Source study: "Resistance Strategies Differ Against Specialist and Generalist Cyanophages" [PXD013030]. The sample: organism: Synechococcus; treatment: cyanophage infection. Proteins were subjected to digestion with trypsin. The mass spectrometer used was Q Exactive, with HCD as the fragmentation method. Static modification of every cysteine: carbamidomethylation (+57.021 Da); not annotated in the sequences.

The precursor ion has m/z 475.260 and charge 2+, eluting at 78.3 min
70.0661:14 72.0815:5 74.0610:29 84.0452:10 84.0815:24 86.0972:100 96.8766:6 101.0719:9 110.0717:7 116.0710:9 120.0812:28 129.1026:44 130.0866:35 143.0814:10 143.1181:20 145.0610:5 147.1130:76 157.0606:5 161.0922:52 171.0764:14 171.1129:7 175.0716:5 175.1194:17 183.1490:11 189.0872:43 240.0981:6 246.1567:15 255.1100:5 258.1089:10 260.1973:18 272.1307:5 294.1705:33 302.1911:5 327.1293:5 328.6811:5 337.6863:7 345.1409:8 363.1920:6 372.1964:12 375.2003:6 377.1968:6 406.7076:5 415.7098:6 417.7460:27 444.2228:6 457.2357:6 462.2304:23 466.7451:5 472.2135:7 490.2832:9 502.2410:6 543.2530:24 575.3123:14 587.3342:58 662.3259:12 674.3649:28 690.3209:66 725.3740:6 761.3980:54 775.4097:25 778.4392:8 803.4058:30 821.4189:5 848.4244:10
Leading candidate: DRAEAFLK
Reliability: firm, 99%
Modified residues: none | Chemical formula: C42H68N12O13 | Residues whose order the peaks leave open: R2-E4
Explained peaks: y1 +K (147.1130), y2 +L (260.1973), y7^2 (417.7460), b4 (472.2135), b5 +A (543.2530), b6 +F (690.3209), b7 +L (803.4058), y1-H2O (129.1026), y1-NH3 (130.0866), b2-NH3 (255.1100), a4 (444.2228), a6 (662.3259), a7 (775.4097), precursor-NH3^2 (466.7451), imm. E-H2O (84.0452), imm. K-NH3 (84.0815), imm. L/I (86.0972), imm. F (120.0812)
Further peaks fit a co-eluting peptide: TSSSPLAMR, 2+, precursor 475.24. Ions: y1 (175.1194), b2 (189.0872), y3 (377.1968), y4 (490.2832), y5 (587.3342), y6 (674.3649), y7 (761.3980)